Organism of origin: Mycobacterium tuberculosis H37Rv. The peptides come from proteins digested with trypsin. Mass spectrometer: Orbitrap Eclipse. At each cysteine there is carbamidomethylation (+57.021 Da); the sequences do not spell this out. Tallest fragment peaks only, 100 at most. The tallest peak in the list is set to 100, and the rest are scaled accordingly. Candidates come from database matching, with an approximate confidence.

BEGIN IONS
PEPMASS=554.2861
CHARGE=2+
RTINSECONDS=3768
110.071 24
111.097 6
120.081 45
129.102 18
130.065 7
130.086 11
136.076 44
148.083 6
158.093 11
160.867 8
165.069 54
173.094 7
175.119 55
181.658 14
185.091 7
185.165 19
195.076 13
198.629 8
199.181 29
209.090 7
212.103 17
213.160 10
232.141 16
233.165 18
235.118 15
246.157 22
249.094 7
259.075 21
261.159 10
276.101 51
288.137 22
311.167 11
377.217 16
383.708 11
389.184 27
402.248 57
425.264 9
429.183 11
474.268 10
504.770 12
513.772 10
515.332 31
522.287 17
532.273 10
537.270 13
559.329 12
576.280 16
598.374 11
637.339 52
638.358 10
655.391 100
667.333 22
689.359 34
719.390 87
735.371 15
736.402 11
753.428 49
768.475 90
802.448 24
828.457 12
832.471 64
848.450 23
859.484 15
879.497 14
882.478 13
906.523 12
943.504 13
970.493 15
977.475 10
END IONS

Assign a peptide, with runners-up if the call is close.
M[Oxidation]QLGM[Oxidation]IGLGR (0.99)

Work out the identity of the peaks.
158.09 -> y1-NH3, 175.12 -> y1, 212.10 -> b2-CH4SO, 232.14 -> y2, 259.08 -> b2-NH3, 276.10 -> b2, 389.18 -> b3, 402.25 -> y4, 429.18 -> b4-NH3, 515.33 -> y5, 522.29 -> prec-CH4SO++, 655.39 -> y7-CH4SO, 719.39 -> y7, 768.48 -> y8-CH4SO, 832.47 -> y8, 943.50 -> y9-NH3